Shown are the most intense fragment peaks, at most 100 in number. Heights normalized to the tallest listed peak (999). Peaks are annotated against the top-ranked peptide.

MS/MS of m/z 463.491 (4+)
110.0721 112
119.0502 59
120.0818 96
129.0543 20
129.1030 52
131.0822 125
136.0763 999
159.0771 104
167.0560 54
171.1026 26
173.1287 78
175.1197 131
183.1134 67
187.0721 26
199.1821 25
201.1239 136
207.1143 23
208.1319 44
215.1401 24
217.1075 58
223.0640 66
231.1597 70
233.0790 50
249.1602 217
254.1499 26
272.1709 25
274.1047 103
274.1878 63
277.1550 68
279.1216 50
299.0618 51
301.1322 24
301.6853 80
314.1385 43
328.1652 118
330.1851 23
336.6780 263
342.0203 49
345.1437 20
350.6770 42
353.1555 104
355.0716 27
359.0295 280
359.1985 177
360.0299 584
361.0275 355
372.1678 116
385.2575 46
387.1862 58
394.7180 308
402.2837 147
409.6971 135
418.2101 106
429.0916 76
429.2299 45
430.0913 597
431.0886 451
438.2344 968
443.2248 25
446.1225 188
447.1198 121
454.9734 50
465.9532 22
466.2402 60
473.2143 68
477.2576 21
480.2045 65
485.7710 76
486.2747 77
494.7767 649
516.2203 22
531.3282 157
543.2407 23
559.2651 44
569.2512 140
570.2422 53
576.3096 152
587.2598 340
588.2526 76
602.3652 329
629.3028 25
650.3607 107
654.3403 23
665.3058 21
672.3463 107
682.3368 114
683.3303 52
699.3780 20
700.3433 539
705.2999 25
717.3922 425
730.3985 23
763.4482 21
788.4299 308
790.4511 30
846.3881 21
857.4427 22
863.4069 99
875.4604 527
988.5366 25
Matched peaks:
* 110.0721 = Imm-H
* 131.0822 = int. SA-CO
* 136.0763 = Imm-Y
* 159.0771 = int. SA
* 173.1287 = int. LS-CO
* 175.1197 = y1
* 183.1134 = int. LS-H2O
* 187.0721 = int. AD
* 201.1239 = int. LS
* 207.1143 = a2
* 249.1602 = int. LY-CO
* 274.1047 = int. SAD
* 274.1878 = y2
* 277.1550 = int. LY
* 301.1322 = int. YH
* 301.6853 = y5 2+
* 330.1851 = y9 3+
* 345.1437 = int. SADA
* 350.6770 = b6 2+
* 353.1555 = int. HTN
* 359.1985 = y6 2+
* 372.1678 = b3
* 385.2575 = y3-NH3
* 387.1862 = int. LSAD
* 394.7180 = y7 2+
* 402.2837 = y3
* 429.2299 = y8-H2O 2+
* 438.2344 = y8 2+
* 466.2402 = int. HTNL
* 473.2143 = b4
* 485.7710 = y9-H2O 2+
* 486.2747 = y9-H2O 2+ iso1
* 494.7767 = y9 2+
* 516.2203 = int. YHTN
* 531.3282 = y4
* 559.2651 = a5
* 569.2512 = b5-H2O
* 576.3096 = y10 2+
* 587.2598 = b5
* 602.3652 = y5
* 672.3463 = a6
* 682.3368 = b6-H2O
* 699.3780 = y6-H2O
* 700.3433 = b6
* 717.3922 = y6
* 788.4299 = y7
* 846.3881 = b7-NH3
* 857.4427 = y8-H2O
* 863.4069 = b7
* 875.4604 = y8
* 988.5366 = y9
Leading candidate: AYHTNLYLSADAEKVR
Reliability: 99%
Chemical formula: C82H127N23O26
Taxon: Homo sapiens
Order not shown by the fragments: A1-H3

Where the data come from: Sample origin: Homo sapiens. The proteins underwent trypsin digestion. Fragment ions were generated by HCD.